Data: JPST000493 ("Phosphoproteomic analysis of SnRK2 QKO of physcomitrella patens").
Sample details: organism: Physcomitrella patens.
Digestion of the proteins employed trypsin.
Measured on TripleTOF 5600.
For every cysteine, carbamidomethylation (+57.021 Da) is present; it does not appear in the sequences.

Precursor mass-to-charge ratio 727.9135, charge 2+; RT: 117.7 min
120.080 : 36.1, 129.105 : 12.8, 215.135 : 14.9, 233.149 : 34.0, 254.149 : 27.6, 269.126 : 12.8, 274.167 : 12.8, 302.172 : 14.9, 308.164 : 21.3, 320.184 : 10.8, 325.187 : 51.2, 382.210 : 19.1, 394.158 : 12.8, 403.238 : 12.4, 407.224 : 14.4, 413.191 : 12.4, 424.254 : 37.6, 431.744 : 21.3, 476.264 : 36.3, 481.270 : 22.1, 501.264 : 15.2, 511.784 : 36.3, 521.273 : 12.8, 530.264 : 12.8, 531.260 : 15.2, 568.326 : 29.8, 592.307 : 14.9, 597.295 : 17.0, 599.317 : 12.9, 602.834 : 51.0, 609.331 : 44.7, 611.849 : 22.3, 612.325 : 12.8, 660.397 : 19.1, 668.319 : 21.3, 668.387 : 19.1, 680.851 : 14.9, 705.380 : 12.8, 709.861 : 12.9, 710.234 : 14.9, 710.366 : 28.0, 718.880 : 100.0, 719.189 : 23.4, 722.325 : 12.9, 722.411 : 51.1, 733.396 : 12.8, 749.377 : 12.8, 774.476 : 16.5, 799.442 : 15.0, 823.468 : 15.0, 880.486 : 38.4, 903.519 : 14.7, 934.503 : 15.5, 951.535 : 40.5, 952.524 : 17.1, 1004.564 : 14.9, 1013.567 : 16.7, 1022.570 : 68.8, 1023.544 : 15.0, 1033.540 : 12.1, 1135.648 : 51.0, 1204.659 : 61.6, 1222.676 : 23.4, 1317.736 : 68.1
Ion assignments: 233.149 -> y2, 320.184 -> y3, 733.396 -> y8, 325.187 -> b3, 424.254 -> b4, 481.270 -> b5, 609.331 -> b7, 722.411 -> b8, 823.468 -> b9, 880.486 -> b10, 951.535 -> b11, 1022.570 -> b12, 1135.648 -> b13, 1222.676 -> b14, 215.135 -> y2-18, 302.172 -> y3-18, 1013.567 -> y12-18, 308.164 -> b3-17, 407.224 -> b4-17, 521.273 -> b6-17, 592.307 -> b7-17, 705.380 -> b8-17, 934.503 -> b11-17, 1004.564 -> b12-18, 1204.659 -> b14-18, 1317.736 -> b15-18
Top candidate: NPLVGGAITGAALSLT
Confidence: 0.99
Lower-ranked matches: none close
Modified residues: none
Molecular formula: C64H111N17O21
Calculated monoisotopic mass: 1453.8140 Da
Explained intensity: 49%
Bond coverage: 11 of 15